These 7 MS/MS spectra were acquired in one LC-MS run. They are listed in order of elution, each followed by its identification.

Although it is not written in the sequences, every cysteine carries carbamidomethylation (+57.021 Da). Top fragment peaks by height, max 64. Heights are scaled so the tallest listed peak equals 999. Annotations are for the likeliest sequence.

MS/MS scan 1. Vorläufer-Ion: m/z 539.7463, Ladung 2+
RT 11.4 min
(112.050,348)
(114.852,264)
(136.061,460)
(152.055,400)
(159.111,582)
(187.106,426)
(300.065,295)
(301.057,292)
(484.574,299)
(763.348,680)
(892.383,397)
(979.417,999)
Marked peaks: 763.35 (y7+), 892.38 (y8+), 979.42 (y9+), 187.11 (b2+), 159.11 (a2+)
Sequence: VSEDDDTAVK
ID confidence: highly likely, 90%
Competing matches: none in contention

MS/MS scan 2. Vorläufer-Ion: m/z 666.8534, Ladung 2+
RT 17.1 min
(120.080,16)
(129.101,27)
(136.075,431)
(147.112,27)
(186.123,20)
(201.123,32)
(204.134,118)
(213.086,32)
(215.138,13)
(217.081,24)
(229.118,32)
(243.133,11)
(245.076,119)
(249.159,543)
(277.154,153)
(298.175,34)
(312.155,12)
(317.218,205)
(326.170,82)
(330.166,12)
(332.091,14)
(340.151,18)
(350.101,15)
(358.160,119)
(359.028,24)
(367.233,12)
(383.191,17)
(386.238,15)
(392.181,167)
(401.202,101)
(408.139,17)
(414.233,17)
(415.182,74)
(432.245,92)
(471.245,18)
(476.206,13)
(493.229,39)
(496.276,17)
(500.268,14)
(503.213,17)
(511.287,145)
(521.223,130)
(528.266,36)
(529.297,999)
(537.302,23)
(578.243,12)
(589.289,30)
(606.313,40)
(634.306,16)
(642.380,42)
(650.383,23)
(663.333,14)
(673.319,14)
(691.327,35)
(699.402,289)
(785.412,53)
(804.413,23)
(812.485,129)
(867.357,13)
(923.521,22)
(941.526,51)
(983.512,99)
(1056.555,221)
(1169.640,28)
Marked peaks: 147.11 (y1+), 204.13 (y2+), 317.22 (y3+), 432.25 (y4+), 529.30 (y5+), 642.38 (y6+), 699.40 (y7+), 812.49 (y8+), 941.53 (y9+), 1056.56 (y10+), 1169.64 (y11+), 277.15 (b2+), 392.18 (b3+), 521.22 (b4+), 634.31 (b5+), 691.33 (b6+), 804.41 (b7+), 129.10 (y1-H2O+), 186.12 (y2-H2O+), 414.23 (y4-H2O+), 511.29 (y5-H2O+), 923.52 (y9-H2O+), 503.21 (b4-H2O+), 673.32 (b6-H2O+), 249.16 (a2+), 493.23 (a4+), 606.31 (a5+), 663.33 (a6+), 201.12 (internal LD-CO), 213.09 (internal PD), 215.14 (internal EI-CO), 217.08 (internal DE-CO), 229.12 (internal LD), 243.13 (internal EI), 245.08 (internal DE), 326.17 (internal IPD), 340.15 (internal LDE-H2O), 358.16 (internal LDE), 383.19 (internal GIPD), 415.18 (internal DEIG), 471.25 (internal LDEI), 136.08 (imm(Y))
Sequence: YLDEIGIPDLGK
ID confidence: almost certain, 99%
Competing matches: none in contention

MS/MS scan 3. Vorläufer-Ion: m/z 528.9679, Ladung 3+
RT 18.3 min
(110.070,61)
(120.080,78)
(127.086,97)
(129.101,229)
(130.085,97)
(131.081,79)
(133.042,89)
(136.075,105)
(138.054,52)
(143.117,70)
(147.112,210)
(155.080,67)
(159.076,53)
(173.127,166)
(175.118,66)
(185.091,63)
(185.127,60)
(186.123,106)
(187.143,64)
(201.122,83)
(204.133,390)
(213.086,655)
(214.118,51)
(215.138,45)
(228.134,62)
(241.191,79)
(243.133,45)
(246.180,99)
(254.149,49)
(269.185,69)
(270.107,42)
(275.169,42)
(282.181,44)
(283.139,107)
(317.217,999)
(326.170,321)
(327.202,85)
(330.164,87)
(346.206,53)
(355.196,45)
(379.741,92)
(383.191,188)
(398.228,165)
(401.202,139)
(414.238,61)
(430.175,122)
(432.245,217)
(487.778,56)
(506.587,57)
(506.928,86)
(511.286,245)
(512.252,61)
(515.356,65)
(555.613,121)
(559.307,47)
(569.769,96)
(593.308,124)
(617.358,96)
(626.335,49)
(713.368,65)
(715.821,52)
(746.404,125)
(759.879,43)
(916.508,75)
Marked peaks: 147.11 (y1+), 204.13 (y2+), 275.17 (y3+), 346.21 (y4+), 617.36 (y7+), 746.40 (y8+), 916.51 (y10+), 201.12 (b2+), 129.10 (y1-H2O+), 130.09 (y1-NH3+), 186.12 (y2-H2O+), 254.15 (b3-H2O+), 173.13 (a2+)
Sequence: TVAVNLAGIEGTLAAGK
ID confidence: almost certain, 99%
Competing matches: none in contention

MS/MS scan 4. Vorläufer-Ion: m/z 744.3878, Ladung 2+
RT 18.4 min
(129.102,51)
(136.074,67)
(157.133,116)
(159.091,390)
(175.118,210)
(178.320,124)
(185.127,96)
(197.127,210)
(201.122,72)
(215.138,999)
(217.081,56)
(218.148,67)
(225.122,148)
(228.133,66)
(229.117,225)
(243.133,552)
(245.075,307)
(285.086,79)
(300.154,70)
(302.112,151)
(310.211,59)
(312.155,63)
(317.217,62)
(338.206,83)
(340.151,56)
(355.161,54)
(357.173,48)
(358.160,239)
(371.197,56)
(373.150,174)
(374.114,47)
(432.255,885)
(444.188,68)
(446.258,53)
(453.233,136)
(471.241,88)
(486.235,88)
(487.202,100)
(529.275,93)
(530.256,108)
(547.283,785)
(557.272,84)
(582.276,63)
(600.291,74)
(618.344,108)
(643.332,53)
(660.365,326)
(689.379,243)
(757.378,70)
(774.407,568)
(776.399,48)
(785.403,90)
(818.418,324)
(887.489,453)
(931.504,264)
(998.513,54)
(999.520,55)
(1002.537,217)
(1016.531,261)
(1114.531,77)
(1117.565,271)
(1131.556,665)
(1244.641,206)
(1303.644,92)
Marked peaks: 218.15 (y2+), 317.22 (y3+), 446.26 (y4+), 618.34 (y6+), 689.38 (y7+), 818.42 (y8+), 931.50 (y9+), 1002.54 (y10+), 1117.57 (y11+), 1303.64 (y12+), 185.13 (b2+), 486.24 (b4+), 557.27 (b5+), 129.10 (y1-H2O+), 201.12 (y2-NH3+), 157.13 (a2+), 529.28 (a5+), 300.15 (internal DAL), 373.15 (internal AWD), 444.19 (internal AWDA), 159.09 (imm(W))
Sequence: LAWDALEAATEVAK
ID confidence: almost certain, 99%
Competing matches: none in contention

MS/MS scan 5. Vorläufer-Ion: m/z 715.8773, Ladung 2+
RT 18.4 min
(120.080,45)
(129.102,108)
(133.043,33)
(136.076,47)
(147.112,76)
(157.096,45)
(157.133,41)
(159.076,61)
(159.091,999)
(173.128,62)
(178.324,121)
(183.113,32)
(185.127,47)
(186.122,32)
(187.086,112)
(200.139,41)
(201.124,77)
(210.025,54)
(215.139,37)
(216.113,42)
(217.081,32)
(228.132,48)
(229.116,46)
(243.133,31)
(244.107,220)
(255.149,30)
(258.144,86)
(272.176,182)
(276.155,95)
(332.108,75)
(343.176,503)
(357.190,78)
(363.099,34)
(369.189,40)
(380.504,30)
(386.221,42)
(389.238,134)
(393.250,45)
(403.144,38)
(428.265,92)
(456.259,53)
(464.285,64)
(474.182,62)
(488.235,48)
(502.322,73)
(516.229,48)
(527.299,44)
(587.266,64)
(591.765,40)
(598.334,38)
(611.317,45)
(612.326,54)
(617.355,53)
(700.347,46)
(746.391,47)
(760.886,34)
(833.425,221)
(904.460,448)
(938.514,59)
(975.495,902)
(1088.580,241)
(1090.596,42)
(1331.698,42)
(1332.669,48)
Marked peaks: 147.11 (y1+), 276.16 (y2+), 389.24 (y3+), 502.32 (y4+), 617.36 (y5+), 746.39 (y6+), 833.43 (y7+), 904.46 (y8+), 975.50 (y9+), 1088.58 (y10+), 157.10 (b2+), 343.18 (b3+), 456.26 (b4+), 527.30 (b5+), 598.33 (b6+), 258.14 (y2-H2O+), 129.10 (a2+), 428.27 (a4+), 157.13 (internal IA-CO), 159.08 (internal AS), 185.13 (internal IA), 201.12 (internal DI-CO), 215.14 (internal LE-CO), 216.11 (internal GW-CO), 217.08 (internal SE), 229.12 (internal DI), 243.13 (internal LE), 244.11 (internal GW), 332.11 (internal SED), 357.19 (internal GWI), 403.14 (internal ASED), 159.09 (imm(W))
Sequence: VGWIAASEDILEK
ID confidence: almost certain, 99%
Competing matches: none in contention

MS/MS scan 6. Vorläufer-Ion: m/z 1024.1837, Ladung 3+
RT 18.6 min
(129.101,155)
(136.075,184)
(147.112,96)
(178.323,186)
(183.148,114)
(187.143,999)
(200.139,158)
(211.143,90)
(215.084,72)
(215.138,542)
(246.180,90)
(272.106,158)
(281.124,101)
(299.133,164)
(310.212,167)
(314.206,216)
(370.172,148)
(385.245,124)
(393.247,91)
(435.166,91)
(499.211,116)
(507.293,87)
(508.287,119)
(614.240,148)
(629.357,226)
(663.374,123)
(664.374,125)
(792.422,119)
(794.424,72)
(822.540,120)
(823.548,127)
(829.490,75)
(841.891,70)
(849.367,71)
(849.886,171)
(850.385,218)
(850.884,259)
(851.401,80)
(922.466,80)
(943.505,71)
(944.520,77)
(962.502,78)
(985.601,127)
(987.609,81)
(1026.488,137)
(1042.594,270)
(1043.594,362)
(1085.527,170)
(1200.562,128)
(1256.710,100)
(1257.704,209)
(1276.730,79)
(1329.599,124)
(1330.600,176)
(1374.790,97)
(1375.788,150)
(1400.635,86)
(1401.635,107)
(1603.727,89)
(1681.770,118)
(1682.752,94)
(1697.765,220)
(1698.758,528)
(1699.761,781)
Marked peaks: 147.11 (y1+), 246.18 (y2+), 393.25 (y3+), 507.29 (y4+), 663.37 (y6+), 792.42 (y7+), 1697.77 (y15+), 215.14 (b2+), 314.21 (b3+), 385.25 (b4+), 822.54 (b8+), 985.60 (b9+), 129.10 (y1-H2O+), 1256.71 (b12-H2O+), 1257.70 (b12-NH3+), 187.14 (a2+), 281.12 (internal PSN-H2O), 299.13 (internal PSN), 310.21 (internal PIV), 370.17 (internal PSNA), 499.21 (internal PSNAE), 614.24 (internal PSNAED), 136.08 (imm(Y)), 823.55 (b8+ M+1)
Sequence: TIVAKPIVYGMTVPSNAEDYEEGVNFVK
ID confidence: highly likely, 90%
Competing matches: none in contention

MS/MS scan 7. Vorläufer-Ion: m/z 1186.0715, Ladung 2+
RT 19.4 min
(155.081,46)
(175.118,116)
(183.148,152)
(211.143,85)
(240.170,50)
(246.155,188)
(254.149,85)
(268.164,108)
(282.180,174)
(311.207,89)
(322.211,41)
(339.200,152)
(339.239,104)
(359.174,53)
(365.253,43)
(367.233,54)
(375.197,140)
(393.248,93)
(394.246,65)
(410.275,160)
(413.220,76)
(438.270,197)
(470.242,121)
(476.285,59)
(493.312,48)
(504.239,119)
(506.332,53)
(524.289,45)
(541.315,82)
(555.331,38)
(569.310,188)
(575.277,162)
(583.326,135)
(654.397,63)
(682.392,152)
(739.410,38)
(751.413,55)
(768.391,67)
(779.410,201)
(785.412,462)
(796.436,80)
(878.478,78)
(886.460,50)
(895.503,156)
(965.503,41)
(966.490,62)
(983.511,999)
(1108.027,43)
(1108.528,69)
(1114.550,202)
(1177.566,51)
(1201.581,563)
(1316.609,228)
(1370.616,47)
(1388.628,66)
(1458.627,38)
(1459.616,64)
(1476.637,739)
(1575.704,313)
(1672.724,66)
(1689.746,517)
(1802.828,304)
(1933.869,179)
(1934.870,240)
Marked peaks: 175.12 (y1+), 246.16 (y2+), 375.20 (y3+), 504.24 (y4+), 575.28 (y5+), 785.41 (y7+), 886.46 (y8+), 983.51 (y9+), 1114.55 (y10+), 1201.58 (y11+), 1316.61 (y12+), 1476.64 (y13+), 1575.70 (y14+), 1689.75 (y15+), 1802.83 (y16+), 1933.87 (y17+), 1108.03 (y20++), 254.15 (b3+), 367.23 (b4+), 438.27 (b5+), 569.31 (b6+), 682.39 (b7+), 796.44 (b8+), 895.50 (b9+), 1388.63 (b13+), 768.39 (y7-NH3+), 965.50 (y9-H2O+), 966.49 (y9-NH3+), 1458.63 (y13-H2O+), 1459.62 (y13-NH3+), 1672.72 (y15-NH3+), 779.41 (b8-NH3+), 878.48 (b9-NH3+), 1370.62 (b13-H2O+), 339.24 (a4+), 410.28 (a5+), 541.32 (a6+), 654.40 (a7+), 1177.57 (prec-NH3++), 155.08 (internal GP), 183.15 (internal PL-CO), 211.14 (internal PL), 268.16 (internal GPL), 282.18 (internal PLA), 339.20 (internal GPLA), 359.17 (internal MLN), 413.22 (internal PLAM), 1108.53 (y20++ M+1), 1934.87 (y17+ M+1)
Sequence: VGPLAMLNVCDSMPTPLAEEAR
ID confidence: almost certain, 99%
Competing matches: none in contention

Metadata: Taxon: Methanococcus maripaludis. Strep-tagged bait proteins purified on Strep-Tactin resin; bait-containing fractions combined and processed (some as gel bands); LC-MS/MS on Orbitrap Fusion Lumos. Recorded for this sample: material: Strep-Tactin affinity-purified protein complexes. Digestion of the proteins employed trypsin. The data come from Orbitrap Fusion Lumos.